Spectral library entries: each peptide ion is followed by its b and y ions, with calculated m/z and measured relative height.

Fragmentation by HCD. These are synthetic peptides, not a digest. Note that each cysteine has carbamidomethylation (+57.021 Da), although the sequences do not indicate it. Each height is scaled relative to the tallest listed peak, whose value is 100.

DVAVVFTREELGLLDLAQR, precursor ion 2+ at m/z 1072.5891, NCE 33
175.119 25 y1
215.103 13 b2
286.140 34 b3
385.208 28 b4
487.299 93 y4
602.326 7 y5
880.489 11 y15^2+
885.515 9 y8
998.599 16 y9
1015.076 100 y18^2+
1127.642 9 y10
1146.579 14 b10
1256.684 13 y11
1259.663 8 b11
1316.684 7 b12
1542.853 13 b14
1657.880 80 b15
1842.001 8 b17
1970.059 10 b18

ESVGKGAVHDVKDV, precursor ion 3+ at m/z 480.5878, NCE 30
118.086 29 y1
217.082 29 b2
233.113 28 y2
356.685 55 y6^2+
361.208 29 y3
406.219 9 y7^2+
433.230 7 b9^2+
460.277 23 y4
470.248 34 y9^2+
490.743 10 b10^2+
534.296 12 y10^2+
540.278 11 b11^2+
562.807 100 y11^2+
575.304 36 y5
604.325 16 b12^2+
612.341 34 y12^2+
629.325 11 b7
655.857 13 y13^2+
661.839 82 b13^2+
712.362 28 y6
728.394 10 b8
811.431 6 y7
939.489 11 y9

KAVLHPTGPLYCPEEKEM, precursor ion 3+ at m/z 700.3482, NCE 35
150.058 23 y1
200.139 8 b2
275.179 8 b5^2+
279.101 6 y2
299.208 12 b3
381.671 31 y6^2+
402.740 27 b8^2+
407.196 44 y3
412.292 15 b4
451.266 37 b9^2+
461.686 12 y7^2+
507.808 40 b10^2+
536.238 25 y4
549.351 100 b5
589.340 15 b11^2+
648.286 4 y10^2+
665.281 8 y5
669.355 10 b12^2+
747.451 4 b7
762.334 75 y6
804.473 19 b8
922.365 15 y7
1014.609 21 b10
1085.428 6 y8
1177.673 13 b11

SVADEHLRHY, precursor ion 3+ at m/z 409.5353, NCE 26
182.081 2 y1
187.108 19 b2
319.140 4 y2
363.196 8 y5^2+
427.717 17 y6^2+
475.241 3 y3
485.230 9 y7^2+
520.749 100 y8^2+
570.283 5 y9^2+
588.325 3 y4
725.384 1 y5

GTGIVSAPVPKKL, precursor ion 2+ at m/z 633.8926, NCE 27
132.102 30 y1
159.076 12 b2
216.098 6 b3
260.197 27 y2
329.182 36 b4
428.250 21 b5
469.805 12 y9^2+
485.345 100 y4
515.282 9 b6
526.347 9 y10^2+
554.858 21 y11^2+
586.320 18 b7
681.466 61 y6
752.503 21 y7
782.441 18 b9
839.535 76 y8
938.603 73 y9
1108.709 6 y11

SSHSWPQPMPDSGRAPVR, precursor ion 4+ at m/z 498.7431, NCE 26
175.119 2 y1
318.842 3 y9^3+
341.651 7 b6^2+
371.720 7 y7^2+
394.873 7 y11^3+
399.162 3 b4
405.680 8 b7^2+
454.206 5 b8^2+
469.910 2 y13^3+
477.759 43 y9^2+
543.280 5 y10^2+
585.242 10 b5
591.806 100 y11^2+
682.294 2 b6
810.353 6 b7
811.362 2 b15^2+

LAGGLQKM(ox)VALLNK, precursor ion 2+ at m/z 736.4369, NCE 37
147.113 61 y1
185.128 34 b2
242.150 23 b3
261.156 100 y2
299.171 45 b4
374.240 32 y3
408.226 8 b8^2+
412.255 11 b5
487.324 21 y4
493.279 7 b10^2+
540.314 8 b6
558.361 12 y5
644.376 8 y12^2+
657.429 8 y6
668.409 21 b7
679.895 9 y13^2+
804.465 7 y7
815.444 21 b8
914.513 22 b9
932.560 7 y8
985.550 31 b10
1060.618 7 y9
1098.634 11 b11

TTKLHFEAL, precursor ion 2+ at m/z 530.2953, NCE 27
132.102 54 y1
203.103 36 b2
203.139 51 y2
332.182 7 y3
364.708 12 b6^2+
429.229 83 b7^2+
444.282 14 b4
464.748 100 b8^2+
479.250 8 y4
479.771 18 y8^2+
581.341 39 b5
616.309 18 y5
728.409 24 b6
729.393 16 y6
857.488 82 y7
928.489 20 b8
958.536 10 y8

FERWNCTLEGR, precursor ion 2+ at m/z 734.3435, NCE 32
175.119 28 y1
232.140 100 y2
277.118 19 b2
361.183 11 y3
433.219 24 b3
447.190 5 b6^2+
474.267 5 y4
497.714 3 b7^2+
575.315 11 y5
596.288 76 y9^2+
619.299 5 b4
660.809 6 y10^2+
733.342 7 b5
735.345 20 y6
849.388 31 y7
893.372 5 b6
994.420 14 b7
1035.468 52 y8
1107.504 16 b8
1236.547 58 b9
1293.568 12 b10

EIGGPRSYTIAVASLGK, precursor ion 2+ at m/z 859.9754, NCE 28
147.113 34 y1
204.134 100 y2
317.218 53 y3
404.250 64 y4
475.287 55 y5
481.241 5 b9^2+
537.783 25 b10^2+
573.301 92 b11^2+
574.356 21 y6
610.331 5 b6
622.835 61 b12^2+
645.393 16 y7
658.354 30 b13^2+
701.870 20 b14^2+
738.912 5 y15^2+
795.454 30 y16^2+
961.474 12 b9
1074.558 29 b10
1145.595 60 b11
1244.663 46 b12
1315.700 47 b13
1402.733 31 b14
1515.817 44 b15
1572.838 17 b16

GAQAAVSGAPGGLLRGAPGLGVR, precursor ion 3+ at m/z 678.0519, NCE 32
129.066 4 b2
175.119 3 y1
257.124 12 b3
328.162 10 b4
399.199 12 b5
498.267 4 b6
585.299 2 b7
598.367 1 y6
660.399 19 y14^2+
695.917 6 y15^2+
713.358 1 b9
724.428 45 y16^2+
767.944 100 y17^2+
817.478 66 y18^2+
852.997 46 y19^2+
888.516 28 y20^2+

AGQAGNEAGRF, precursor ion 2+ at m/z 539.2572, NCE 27
129.066 11 b2
257.124 47 b3
328.162 22 b4
379.209 23 y3
385.183 6 b5
450.246 30 y4
475.228 16 y9^2+
503.739 8 y10^2+
579.289 24 y5
693.331 23 y6
750.353 100 y7
821.390 99 y8

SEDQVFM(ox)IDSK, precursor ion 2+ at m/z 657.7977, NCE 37
147.113 17 y1
217.082 100 b2
234.145 66 y2
332.109 32 b3
349.172 50 y3
460.167 20 b4
462.256 42 y4
609.291 30 y5
756.360 70 y6
855.428 29 y7
983.487 2 y8
1098.514 9 y9

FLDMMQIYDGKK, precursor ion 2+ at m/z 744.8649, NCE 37
147.113 17 y1
261.160 43 b2
275.208 10 y2
332.229 56 y3
376.187 100 b3
447.256 33 y4
610.320 57 y5
638.268 2 b5
723.404 32 y6
851.462 17 y7
982.503 23 y8
1113.543 14 y9
1228.570 28 y10
1341.654 3 y11